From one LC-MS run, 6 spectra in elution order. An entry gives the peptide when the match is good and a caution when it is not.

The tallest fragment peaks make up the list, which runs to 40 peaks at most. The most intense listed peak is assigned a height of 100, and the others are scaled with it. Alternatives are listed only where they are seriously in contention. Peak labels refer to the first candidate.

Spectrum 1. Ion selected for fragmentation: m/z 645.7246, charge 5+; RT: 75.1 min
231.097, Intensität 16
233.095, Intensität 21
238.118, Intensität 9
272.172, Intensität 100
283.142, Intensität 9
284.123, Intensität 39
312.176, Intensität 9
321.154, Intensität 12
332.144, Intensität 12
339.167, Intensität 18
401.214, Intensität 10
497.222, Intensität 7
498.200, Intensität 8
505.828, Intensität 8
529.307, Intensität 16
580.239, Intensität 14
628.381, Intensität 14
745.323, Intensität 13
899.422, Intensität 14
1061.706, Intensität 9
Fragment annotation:
272.172 y2 +PR
401.214 y3 +E
529.307 y4 +K
628.381 y5 +V
899.422 b23^3+
283.142 b3-H2O
284.123 b3-NH3
745.323 b7-H2O
231.097 int. TE
233.095 int. TM
332.144 int. TET
Leading candidate: QATMTETPTWHRPLQC(+57.02)SSVKQEVKEPR (60%)

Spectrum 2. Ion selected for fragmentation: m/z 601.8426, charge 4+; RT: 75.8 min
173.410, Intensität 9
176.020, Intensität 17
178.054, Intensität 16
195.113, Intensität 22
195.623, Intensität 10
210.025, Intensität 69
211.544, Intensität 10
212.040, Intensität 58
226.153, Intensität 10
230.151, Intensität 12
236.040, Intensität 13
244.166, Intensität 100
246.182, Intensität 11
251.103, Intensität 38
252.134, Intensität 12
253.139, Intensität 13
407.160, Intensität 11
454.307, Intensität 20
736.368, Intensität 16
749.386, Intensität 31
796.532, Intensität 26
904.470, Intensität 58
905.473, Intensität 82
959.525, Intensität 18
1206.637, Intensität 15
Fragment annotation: no ion series assigned
Leading candidate: unassigned

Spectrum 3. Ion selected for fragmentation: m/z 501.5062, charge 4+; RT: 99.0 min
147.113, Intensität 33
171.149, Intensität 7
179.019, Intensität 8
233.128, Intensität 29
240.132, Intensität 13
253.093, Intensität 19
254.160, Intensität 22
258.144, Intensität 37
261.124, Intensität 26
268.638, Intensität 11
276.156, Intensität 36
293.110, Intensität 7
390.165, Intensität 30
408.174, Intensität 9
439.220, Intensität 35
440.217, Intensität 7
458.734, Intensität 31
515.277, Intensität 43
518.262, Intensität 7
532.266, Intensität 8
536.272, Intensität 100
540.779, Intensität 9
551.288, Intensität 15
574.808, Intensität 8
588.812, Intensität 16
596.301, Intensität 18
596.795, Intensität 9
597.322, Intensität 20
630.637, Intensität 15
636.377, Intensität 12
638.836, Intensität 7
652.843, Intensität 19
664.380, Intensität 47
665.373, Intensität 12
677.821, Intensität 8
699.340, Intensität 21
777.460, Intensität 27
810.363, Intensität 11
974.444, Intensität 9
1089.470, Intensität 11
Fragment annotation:
147.113 y1 +K
276.156 y2 +E
439.220 y3 +Y
536.272 y4 +P
268.638 y4^2+
699.340 y5 +Y
630.637 y15^3+
664.380 b6
777.460 b7 +L
515.277 b9^2+ +HD
588.812 b10^2+ +F
652.843 b11^2+ +Q
258.144 y2-H2O
518.262 y4-H2O
810.363 y6-NH3
233.128 int. YP-CO
253.093 int. HD
254.160 int. PR
261.124 int. YP
390.165 int. PYE
Leading candidate: LPRPEALHDFQYPYEK (99%)
Bond coverage: 10 of 15 | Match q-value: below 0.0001 | Protein: Phosphatidylethanolamine-binding protein (LtaPh_3218800, A0A640KQW7)

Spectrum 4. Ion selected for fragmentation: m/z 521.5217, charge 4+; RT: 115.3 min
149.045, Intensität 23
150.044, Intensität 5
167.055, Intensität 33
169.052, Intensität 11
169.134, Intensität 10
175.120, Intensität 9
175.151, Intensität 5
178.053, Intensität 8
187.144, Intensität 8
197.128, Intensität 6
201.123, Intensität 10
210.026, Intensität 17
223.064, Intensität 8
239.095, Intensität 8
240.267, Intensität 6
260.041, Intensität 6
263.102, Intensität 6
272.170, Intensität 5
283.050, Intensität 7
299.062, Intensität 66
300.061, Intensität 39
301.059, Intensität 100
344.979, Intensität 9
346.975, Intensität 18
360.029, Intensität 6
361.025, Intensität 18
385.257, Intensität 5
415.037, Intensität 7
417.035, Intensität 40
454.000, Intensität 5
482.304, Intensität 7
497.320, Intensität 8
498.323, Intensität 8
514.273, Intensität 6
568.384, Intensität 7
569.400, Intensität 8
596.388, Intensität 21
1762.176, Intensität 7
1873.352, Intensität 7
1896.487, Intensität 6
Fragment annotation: no ion series assigned
Leading candidate: not identified

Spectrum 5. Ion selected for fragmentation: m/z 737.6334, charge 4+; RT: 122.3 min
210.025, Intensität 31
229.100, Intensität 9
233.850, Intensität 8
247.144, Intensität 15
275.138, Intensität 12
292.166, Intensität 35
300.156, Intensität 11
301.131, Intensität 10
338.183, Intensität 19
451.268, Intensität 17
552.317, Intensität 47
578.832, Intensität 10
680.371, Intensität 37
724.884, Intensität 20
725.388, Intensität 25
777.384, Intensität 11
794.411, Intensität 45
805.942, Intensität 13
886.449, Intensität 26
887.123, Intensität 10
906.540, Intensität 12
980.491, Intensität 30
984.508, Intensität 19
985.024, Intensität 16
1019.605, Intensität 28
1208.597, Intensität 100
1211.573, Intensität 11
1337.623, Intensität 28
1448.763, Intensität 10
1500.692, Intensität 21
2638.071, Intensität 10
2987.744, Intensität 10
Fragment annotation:
338.183 y2 +YR
451.268 y3 +L
552.317 y4 +T
680.371 y5 +Q
794.411 y6 +N
980.491 y7 +W
1208.597 y9 +PM
1337.623 y10 +E
1500.692 y11 +Y
292.166 b2 +YK
805.942 b14^2+
984.508 b17^2+ +EPM
777.384 y6-NH3
275.138 b2-NH3
229.100 int. PM
301.131 int. HY
Leading candidate: YKGVPRPAITNLHYEPMWNQTLYR (90%)
Bond coverage: 10 of 23 | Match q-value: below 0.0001 | Protein: Uncharacterized protein (LtaPh_1612200, A0A640KCQ4)

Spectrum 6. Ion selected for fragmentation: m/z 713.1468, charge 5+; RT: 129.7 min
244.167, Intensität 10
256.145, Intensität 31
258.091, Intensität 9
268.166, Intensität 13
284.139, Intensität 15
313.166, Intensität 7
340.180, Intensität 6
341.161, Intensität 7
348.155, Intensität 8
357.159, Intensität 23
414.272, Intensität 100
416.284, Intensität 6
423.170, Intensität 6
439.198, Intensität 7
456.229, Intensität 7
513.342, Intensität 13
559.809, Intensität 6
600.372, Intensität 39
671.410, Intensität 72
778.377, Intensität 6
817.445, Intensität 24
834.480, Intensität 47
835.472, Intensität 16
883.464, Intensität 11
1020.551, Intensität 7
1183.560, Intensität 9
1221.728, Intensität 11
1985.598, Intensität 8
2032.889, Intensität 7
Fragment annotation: no ion series assigned
Leading candidate: no reliable match

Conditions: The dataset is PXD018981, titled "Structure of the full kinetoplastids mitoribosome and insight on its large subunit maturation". Species in the dataset: Leishmania tarentolae and Trypanosoma cruzi cruzi. The proteins were cleaved with trypsin. Instrument of acquisition: Q Exactive.